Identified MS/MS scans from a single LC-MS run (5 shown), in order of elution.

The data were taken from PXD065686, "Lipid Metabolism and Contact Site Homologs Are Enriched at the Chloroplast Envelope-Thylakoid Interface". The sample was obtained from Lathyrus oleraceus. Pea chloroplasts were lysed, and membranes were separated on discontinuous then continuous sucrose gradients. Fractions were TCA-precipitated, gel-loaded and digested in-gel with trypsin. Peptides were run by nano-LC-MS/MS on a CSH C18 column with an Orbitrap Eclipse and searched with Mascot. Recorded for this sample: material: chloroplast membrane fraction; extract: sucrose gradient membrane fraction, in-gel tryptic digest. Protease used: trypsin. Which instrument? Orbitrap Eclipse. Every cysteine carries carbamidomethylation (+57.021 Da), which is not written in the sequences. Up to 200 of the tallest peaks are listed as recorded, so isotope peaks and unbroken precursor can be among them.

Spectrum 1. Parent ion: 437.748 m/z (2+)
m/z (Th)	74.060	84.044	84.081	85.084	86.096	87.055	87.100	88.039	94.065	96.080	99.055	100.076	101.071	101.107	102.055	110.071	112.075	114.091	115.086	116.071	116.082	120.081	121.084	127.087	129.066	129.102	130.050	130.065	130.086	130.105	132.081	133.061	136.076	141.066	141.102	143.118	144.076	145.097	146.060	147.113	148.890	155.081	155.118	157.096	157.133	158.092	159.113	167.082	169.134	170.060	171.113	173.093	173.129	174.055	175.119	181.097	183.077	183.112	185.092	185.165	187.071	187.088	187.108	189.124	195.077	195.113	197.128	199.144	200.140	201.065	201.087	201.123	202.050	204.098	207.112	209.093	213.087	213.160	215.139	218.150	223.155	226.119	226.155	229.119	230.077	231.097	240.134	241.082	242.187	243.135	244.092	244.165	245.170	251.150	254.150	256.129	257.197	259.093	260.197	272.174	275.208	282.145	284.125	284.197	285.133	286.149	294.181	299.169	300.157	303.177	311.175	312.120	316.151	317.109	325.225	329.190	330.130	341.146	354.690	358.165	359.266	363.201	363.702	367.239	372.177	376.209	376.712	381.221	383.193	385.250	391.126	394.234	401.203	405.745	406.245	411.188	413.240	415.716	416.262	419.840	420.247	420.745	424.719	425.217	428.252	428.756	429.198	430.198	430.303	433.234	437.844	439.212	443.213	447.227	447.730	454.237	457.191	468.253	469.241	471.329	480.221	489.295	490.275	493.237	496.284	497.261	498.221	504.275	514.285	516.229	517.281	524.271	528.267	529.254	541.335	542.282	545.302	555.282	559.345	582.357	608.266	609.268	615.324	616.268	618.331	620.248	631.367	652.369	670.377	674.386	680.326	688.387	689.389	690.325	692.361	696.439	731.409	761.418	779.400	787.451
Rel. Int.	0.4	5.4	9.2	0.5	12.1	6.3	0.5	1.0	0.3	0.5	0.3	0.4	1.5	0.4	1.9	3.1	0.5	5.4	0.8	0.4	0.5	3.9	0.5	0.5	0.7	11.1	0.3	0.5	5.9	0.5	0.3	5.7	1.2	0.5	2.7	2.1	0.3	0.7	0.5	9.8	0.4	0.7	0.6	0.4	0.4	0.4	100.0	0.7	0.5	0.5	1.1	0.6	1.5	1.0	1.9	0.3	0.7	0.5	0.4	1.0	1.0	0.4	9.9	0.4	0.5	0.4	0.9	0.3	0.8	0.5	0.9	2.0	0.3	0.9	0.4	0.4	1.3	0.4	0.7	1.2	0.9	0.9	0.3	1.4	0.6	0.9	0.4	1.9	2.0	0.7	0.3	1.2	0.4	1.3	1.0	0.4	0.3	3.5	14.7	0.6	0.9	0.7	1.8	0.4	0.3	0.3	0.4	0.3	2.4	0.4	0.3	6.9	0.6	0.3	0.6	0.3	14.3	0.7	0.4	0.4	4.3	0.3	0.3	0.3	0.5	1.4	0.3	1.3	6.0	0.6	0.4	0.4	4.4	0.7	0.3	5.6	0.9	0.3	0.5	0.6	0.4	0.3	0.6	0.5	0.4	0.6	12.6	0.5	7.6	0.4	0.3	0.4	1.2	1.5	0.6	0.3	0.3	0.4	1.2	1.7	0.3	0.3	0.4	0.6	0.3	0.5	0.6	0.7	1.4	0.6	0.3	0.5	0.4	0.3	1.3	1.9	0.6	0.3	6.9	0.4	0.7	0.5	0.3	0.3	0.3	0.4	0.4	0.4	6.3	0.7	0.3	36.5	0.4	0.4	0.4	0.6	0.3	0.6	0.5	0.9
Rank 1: SVEEAVIK
Estimated probability: 99%
Modifications: none | Taxon: Pisum sativum
Annotated peaks: imm(E-H2O) at 84.044; imm(K-NH3) at 84.081; imm(K-NH3) iso1 at 85.084; imm(L/I) at 86.096; imm(L/I) iso1 at 87.100; imm(K) at 101.107; imm(E) at 102.055; y1-H2O at 129.102; y1-NH3 at 130.086; internal-AV-CO at 143.118; y1 at 147.113; a2 at 159.113; internal-AV at 171.113; internal-EA-CO at 173.093; internal-EA-H2O at 183.077; internal-VI-CO at 185.165; b2 at 187.108; internal-EA at 201.087; internal-VE-CO at 201.123; internal-VI at 213.160; internal-VE at 229.119; internal-EE-CO at 231.097; internal-EE-H2O at 241.082; y2-H2O at 242.187; internal-EE at 259.093; y2 at 260.197; internal-EAV-H2O at 282.145; internal-AVI at 284.197; internal-EAV at 300.157; internal-EEA-H2O at 312.120; b3 at 316.151; internal-EEA at 330.130; y3 at 359.266; y7^2+ at 394.234; internal-EAVI at 413.240; internal-VEEA at 429.198; internal-VEEA iso1 at 430.198; y4 at 430.303; b5-H2O at 498.221; b5 at 516.229; y5-H2O at 541.335; y5 at 559.345; y6-H2O at 670.377; y6 at 688.387; y6 iso1 at 689.389; y7 at 787.451

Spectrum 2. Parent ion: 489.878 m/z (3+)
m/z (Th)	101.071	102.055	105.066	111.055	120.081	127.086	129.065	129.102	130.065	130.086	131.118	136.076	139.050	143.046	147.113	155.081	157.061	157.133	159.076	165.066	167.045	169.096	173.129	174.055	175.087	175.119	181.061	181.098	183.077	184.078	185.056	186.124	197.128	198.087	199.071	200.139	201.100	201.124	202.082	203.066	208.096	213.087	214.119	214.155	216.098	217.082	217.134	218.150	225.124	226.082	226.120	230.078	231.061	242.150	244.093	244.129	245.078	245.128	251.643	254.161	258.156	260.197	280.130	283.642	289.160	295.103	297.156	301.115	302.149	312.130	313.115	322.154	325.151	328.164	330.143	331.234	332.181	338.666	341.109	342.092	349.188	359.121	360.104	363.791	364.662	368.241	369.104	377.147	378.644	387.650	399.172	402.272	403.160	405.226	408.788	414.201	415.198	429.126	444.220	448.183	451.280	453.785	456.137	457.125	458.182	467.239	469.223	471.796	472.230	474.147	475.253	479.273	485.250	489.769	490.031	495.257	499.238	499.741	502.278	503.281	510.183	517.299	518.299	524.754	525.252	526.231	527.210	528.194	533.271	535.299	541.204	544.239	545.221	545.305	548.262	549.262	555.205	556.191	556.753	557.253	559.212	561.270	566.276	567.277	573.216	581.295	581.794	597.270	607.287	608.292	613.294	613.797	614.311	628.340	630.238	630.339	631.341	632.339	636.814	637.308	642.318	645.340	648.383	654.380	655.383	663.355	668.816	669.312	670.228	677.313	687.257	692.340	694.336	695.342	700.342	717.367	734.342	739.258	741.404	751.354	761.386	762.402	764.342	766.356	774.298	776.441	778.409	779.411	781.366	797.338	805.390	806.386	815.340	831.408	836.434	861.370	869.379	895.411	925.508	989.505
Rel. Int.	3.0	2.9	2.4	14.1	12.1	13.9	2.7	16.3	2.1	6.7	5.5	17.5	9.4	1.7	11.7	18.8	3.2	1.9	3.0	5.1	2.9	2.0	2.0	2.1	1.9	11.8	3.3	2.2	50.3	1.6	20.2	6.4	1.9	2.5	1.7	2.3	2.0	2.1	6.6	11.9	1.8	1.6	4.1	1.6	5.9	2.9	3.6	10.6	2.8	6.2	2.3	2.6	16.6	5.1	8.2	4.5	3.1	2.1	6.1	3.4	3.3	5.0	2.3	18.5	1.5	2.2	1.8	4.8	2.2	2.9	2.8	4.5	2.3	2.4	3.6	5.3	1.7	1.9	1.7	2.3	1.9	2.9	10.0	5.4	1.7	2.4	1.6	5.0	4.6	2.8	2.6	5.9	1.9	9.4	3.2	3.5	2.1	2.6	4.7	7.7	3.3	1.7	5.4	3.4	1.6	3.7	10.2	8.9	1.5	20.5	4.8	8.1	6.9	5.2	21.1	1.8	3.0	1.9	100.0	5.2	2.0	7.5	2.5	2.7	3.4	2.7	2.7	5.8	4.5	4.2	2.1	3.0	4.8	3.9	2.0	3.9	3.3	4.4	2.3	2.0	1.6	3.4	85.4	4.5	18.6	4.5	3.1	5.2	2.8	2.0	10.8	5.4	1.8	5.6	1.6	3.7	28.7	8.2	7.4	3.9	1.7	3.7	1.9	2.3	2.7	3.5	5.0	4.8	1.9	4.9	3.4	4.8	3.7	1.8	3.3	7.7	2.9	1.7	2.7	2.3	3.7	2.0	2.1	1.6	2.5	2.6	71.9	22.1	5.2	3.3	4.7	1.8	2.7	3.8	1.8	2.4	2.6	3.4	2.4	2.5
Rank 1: DDENVNSQPFM[Oxidation]R
Estimated probability: 99%
Modifications: oxidation on M11
Annotated peaks: imm(Q) at 101.071; imm(E) at 102.055; imm(F) at 120.081; y1 at 175.119; a2 at 203.066; b2 at 231.061; y4-CH4SO^2+ at 251.643; y2-CH4SO at 258.156; y4^2+ at 283.642; internal-NSQ-H2O at 312.130; y2 at 322.154; internal-NVN at 328.164; internal-NSQ at 330.143; internal-DEN-H2O at 341.109; b3-H2O at 342.092; internal-DEN at 359.121; b3 at 360.104; y3-CH4SO at 405.226; b4-H2O at 456.137; b4-NH3 at 457.125; y3 at 469.223; b4 at 474.147; y4-CH4SO at 502.278; y4-CH4SO iso1 at 503.281; a5 at 545.221; y4-H2O at 548.262; b5-H2O at 555.205; b5-NH3 at 556.191; y4 at 566.276; y4 iso1 at 567.277; b5 at 573.216; y5-CH4SO at 630.339; b6-NH3 at 670.228; y5-NH3 at 677.313; b6 at 687.257; y5 at 694.336; y5 iso1 at 695.342; y6-CH4SO at 717.367; y6-NH3 at 764.342; b7 at 774.298; y6 at 781.366; y7-CH4SO at 831.408; y7 at 895.411
Apparently also in the isolation window: RPPQPSIM[Oxidation]QIER (3+, m/z 489.93): b2 at 254.161; b4 at 479.273; y4 at 545.305; b6 at 663.355; y5 at 692.340; b7 at 776.441; y8 at 989.505

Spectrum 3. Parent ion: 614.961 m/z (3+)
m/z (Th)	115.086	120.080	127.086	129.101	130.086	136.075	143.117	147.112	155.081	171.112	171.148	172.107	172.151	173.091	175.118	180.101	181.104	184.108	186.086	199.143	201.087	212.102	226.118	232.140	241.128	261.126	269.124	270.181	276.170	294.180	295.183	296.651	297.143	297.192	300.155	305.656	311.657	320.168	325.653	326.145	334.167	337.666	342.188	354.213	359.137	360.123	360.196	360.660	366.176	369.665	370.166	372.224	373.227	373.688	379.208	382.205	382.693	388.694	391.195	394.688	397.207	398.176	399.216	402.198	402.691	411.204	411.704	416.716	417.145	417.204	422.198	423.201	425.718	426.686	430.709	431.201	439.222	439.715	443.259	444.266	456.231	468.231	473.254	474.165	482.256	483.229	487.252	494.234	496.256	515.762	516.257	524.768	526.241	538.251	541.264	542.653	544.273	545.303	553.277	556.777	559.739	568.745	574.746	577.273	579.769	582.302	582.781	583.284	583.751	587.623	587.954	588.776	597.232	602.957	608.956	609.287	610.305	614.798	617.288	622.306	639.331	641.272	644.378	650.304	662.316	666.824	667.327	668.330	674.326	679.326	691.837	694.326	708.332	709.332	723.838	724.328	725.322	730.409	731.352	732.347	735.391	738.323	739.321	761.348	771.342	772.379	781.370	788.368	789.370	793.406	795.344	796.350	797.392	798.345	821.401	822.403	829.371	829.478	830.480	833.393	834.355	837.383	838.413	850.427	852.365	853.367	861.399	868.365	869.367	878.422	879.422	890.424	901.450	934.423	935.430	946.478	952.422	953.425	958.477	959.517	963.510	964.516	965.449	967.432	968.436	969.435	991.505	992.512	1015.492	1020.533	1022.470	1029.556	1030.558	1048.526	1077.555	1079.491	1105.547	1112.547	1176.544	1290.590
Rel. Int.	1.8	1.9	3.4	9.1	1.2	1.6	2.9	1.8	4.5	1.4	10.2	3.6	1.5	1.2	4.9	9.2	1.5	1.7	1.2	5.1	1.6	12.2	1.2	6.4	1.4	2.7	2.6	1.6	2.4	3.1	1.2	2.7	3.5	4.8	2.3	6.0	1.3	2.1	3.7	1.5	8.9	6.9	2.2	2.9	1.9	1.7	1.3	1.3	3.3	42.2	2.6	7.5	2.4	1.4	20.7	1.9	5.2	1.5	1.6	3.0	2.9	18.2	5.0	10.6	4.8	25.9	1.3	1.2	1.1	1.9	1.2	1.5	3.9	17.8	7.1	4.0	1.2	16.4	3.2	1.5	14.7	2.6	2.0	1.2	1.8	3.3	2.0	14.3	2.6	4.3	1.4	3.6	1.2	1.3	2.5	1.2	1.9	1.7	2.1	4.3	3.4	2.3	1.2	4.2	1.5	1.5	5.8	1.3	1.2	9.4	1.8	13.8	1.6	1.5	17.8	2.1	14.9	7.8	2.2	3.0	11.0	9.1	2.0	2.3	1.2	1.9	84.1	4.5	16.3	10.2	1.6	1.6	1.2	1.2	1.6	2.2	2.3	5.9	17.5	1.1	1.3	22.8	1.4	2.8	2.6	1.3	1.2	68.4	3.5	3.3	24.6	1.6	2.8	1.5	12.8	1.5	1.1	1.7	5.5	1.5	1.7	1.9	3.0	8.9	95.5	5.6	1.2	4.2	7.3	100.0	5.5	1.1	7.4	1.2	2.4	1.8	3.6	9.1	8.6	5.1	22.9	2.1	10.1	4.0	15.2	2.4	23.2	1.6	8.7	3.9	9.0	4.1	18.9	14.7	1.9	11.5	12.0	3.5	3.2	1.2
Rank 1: RGQGGPGGPGGLGGPM[Oxidation]DFGR
Estimated probability: 99%
Modifications: oxidation on M16 | Taxon: Pisum sativum
Annotated peaks: imm(F) at 120.080; internal-GP-CO at 127.086; internal-GL-CO at 143.117; internal-GP at 155.081; internal-GL at 171.112; y1 at 175.118; internal-GQ at 186.086; internal-GGP at 212.102; y2 at 232.140; internal-GGPG at 269.124; b7-H2O^2+ at 296.651; b7-NH3^2+ at 297.143; b7^2+ at 305.656; b8-NH3^2+ at 325.653; b8^2+ at 334.167; y6-CH4SO^2+ at 337.666; b3 at 342.188; internal-GGPM[Oxidation] at 359.137; internal-PM[Oxidation]D at 360.123; y6-H2O^2+ at 360.660; y7-CH4SO^2+ at 366.176; y6^2+ at 369.665; y6^2+ iso1 at 370.166; b9-H2O^2+ at 373.688; y3 at 379.208; internal-PGGLG at 382.205; b9^2+ at 382.693; y8-CH4SO^2+ at 394.688; y7^2+ at 398.176; b10-H2O^2+ at 402.198; b10-NH3^2+ at 402.691; b10^2+ at 411.204; b10^2+ iso1 at 411.704; internal-GPM[Oxidation]D at 417.145; internal-PGGPGG at 423.201; y8^2+ at 426.686; b11-H2O^2+ at 430.709; b11-NH3^2+ at 431.201; b11^2+ at 439.715; b5 at 456.231; y9^2+ at 483.229; b12-H2O^2+ at 487.252; y4 at 494.234; b12^2+ at 496.256; b13-H2O^2+ at 515.762; b13-NH3^2+ at 516.257; b13^2+ at 524.768; b14-H2O^2+ at 544.273; y12-CH4SO^2+ at 556.777; y5-CH4SO at 577.273; y12-H2O^2+ at 579.769; y12^2+ at 588.776; prec-H2O^3+ at 608.956; prec-H2O^3+ iso1 at 609.287; b7 at 610.305; y13^2+ at 617.288; a8 at 639.331; y5 at 641.272; b8-NH3 at 650.304; b8 at 667.327; b8 iso1 at 668.330; y6-CH4SO at 674.326; y15^2+ at 694.326; b17-NH3^2+ at 724.328; y6 at 738.323; y6 iso1 at 739.321; y8-CH4SO at 788.368; y8-CH4SO iso1 at 789.370; a10 at 793.406; y7 at 795.344; y7 iso1 at 796.350; b10 at 821.401; b10 iso1 at 822.403; y8-H2O at 834.355; a11 at 850.427; y8 at 852.365; y8 iso1 at 853.367; b11-NH3 at 861.399; b11 at 878.422; b11 iso1 at 879.422; y9-CH4SO at 901.450; y10-CH4SO at 958.477; a12 at 963.510; a12 iso1 at 964.516; y9 at 965.449; b12 at 991.505; b12 iso1 at 992.512; y11-CH4SO at 1015.492; a13 at 1020.533; y10 at 1022.470; b13 at 1048.526; a14 at 1077.555; y11 at 1079.491; b14 at 1105.547; y12-CH4SO at 1112.547; y12 at 1176.544; y14 at 1290.590

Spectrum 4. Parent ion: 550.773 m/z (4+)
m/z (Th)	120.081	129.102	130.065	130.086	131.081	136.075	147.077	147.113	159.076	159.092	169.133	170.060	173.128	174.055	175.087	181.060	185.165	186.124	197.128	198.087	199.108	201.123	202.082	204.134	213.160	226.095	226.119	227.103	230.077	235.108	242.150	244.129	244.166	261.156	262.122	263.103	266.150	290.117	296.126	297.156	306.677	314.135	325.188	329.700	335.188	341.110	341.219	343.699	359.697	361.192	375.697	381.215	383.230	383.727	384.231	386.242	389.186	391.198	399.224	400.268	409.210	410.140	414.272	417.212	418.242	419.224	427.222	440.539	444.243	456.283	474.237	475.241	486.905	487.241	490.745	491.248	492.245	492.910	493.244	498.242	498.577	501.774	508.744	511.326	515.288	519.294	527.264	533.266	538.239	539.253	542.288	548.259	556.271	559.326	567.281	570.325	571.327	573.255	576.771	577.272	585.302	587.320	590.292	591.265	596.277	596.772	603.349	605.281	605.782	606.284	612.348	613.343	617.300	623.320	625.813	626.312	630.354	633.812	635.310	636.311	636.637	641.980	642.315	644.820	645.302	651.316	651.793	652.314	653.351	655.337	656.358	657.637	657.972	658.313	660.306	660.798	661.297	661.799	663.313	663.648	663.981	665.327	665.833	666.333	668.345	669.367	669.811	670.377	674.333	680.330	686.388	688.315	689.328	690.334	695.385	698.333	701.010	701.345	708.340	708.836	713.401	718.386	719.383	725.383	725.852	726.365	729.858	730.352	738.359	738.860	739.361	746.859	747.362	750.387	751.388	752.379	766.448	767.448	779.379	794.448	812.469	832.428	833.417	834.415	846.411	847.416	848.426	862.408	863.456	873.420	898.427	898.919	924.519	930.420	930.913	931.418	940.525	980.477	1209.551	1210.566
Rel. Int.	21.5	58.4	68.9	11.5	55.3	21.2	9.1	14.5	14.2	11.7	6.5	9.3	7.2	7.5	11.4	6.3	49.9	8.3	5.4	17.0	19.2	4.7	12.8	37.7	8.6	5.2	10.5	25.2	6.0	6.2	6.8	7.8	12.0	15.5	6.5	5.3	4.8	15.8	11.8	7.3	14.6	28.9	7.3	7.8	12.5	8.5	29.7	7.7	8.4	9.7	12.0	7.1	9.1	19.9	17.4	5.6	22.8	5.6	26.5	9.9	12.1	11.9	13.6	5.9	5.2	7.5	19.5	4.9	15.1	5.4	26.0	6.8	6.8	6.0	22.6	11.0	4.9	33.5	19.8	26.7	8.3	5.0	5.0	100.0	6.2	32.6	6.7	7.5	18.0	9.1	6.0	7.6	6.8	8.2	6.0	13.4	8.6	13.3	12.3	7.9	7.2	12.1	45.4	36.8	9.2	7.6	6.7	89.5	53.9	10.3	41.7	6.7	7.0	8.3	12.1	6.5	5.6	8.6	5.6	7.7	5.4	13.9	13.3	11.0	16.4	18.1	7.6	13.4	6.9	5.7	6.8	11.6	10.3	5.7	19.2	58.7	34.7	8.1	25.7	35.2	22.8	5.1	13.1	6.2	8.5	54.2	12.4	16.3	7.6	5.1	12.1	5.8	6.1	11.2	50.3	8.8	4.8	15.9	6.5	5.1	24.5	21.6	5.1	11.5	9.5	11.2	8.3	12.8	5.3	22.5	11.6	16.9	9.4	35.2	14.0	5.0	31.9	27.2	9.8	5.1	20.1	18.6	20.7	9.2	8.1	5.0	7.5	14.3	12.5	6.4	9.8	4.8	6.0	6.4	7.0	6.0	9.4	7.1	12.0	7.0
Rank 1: VIKDFM[Oxidation]IQGGDFDKGNGTGGK
Estimated probability: 99%
Modifications: oxidation on M6 | Taxon: Pisum sativum
Annotated peaks: imm(F) at 120.081; y1-H2O at 129.102; y1-NH3 at 130.086; y3^2+ at 131.081; y1 at 147.113; a2 at 185.165; y2-H2O at 186.124; y2 at 204.134; b2 at 213.160; internal-GGD at 230.077; y3-NH3 at 244.129; y3 at 261.156; y8^2+ at 359.697; b6^2+ at 375.697; internal-M[Oxidation]IQ at 389.186; internal-KDF at 391.198; internal-DFM[Oxidation] at 410.140; y9^2+ at 417.212; y5 at 419.224; b4 at 456.283; y10^2+ at 490.745; y10^2+ iso1 at 491.248; y6 at 533.266; y11-H2O^2+ at 539.253; y11^2+ at 548.259; y12^2+ at 576.771; y12^2+ iso1 at 577.272; y7 at 590.292; y13-H2O^2+ at 596.277; y13-NH3^2+ at 596.772; b5 at 603.349; y13^2+ at 605.281; y13^2+ iso1 at 605.782; y13^2+ iso2 at 606.284; y14-H2O^2+ at 660.306; y14-NH3^2+ at 660.798; y14-NH3^2+ iso1 at 661.297; y14-NH3^2+ iso2 at 661.799; y19^3+ at 663.313; y19^3+ iso1 at 663.648; y19^3+ iso2 at 663.981; b6-CH4SO at 686.388; y20^3+ at 701.010; y8 at 718.386; y15^2+ at 725.852; b6 at 750.387; b6 iso1 at 751.388; y9 at 833.417; y9 iso1 at 834.415; y18^2+ at 930.420; y10 at 980.477; y13 at 1209.551
Apparently also in the isolation window: SNAPSVVASAPVASAPPK (3+, m/z 550.63): b2 at 202.082; y2 at 244.166; y3 at 341.219; b6 at 556.271; y6 at 570.325; y8 at 766.448; y10 at 924.519

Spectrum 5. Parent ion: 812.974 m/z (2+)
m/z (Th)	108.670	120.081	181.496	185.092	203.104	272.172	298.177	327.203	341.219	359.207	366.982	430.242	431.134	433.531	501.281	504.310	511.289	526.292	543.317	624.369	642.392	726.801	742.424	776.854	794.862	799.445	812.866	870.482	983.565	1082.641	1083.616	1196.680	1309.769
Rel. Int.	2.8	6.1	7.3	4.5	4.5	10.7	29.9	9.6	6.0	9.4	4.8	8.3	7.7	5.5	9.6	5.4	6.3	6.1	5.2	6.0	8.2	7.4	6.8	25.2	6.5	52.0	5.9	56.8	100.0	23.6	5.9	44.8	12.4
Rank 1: TTLLNVLAGQLAASPR
Estimated probability: 99%
Modifications: none | Taxon: Pisum sativum
Annotated peaks: b2-H2O at 185.092; b2 at 203.104; y2 at 272.172; b3-H2O at 298.177; internal-LNV at 327.203; internal-LLN at 341.219; y3 at 359.207; y4 at 430.242; y5 at 501.281; b5-NH3 at 526.292; b5 at 543.317; b6-H2O at 624.369; b6 at 642.392; y7 at 742.424; y8 at 799.445; y9 at 870.482; y10 at 983.565; y11 at 1082.641; y12 at 1196.680; y13 at 1309.769